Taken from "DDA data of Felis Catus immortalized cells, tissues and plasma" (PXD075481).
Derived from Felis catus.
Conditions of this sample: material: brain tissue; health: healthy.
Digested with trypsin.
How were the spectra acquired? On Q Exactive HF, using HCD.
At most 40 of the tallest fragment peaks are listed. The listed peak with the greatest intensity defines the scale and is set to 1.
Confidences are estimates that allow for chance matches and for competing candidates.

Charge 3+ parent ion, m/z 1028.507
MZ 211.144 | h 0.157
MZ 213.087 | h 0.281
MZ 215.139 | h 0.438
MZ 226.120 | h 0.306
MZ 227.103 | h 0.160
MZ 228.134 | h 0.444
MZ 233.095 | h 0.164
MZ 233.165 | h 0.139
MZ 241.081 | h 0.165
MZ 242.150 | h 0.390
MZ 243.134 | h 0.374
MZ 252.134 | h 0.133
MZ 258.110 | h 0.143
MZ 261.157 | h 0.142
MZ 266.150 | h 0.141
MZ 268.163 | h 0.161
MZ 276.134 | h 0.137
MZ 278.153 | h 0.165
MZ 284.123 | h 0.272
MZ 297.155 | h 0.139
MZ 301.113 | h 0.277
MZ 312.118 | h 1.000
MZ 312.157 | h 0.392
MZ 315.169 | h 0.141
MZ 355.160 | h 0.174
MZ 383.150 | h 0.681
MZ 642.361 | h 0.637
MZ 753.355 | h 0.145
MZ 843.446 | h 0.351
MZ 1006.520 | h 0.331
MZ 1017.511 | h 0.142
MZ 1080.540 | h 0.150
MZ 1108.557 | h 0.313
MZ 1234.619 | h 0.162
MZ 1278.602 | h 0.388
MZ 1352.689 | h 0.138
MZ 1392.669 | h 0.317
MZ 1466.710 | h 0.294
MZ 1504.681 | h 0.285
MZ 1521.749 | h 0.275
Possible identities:
1. GNEMSEVLRDFPELTMEVDGKVESIMK (good)
Mods: none
Chemical formula: C131H215N33O46S3
Bond coverage: 7 of 26
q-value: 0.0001
Protein match: V-type proton ATPase catalytic subunit A (ATP6V1A, A0ABI7XGE4)
Protein positions: 282-308
Species: Felis catus
Neutral mass: 3082.499 Da
Residues whose order the peaks leave open: G1-E3, M4-F11, P12-E13, T15-M16, E17-V18, D19-I25, M26-K27
Assignments:
278.153  y2
1006.520  y9
1234.619  y11
1466.710  y13
301.113  b3
1278.602  b11
1504.681  b13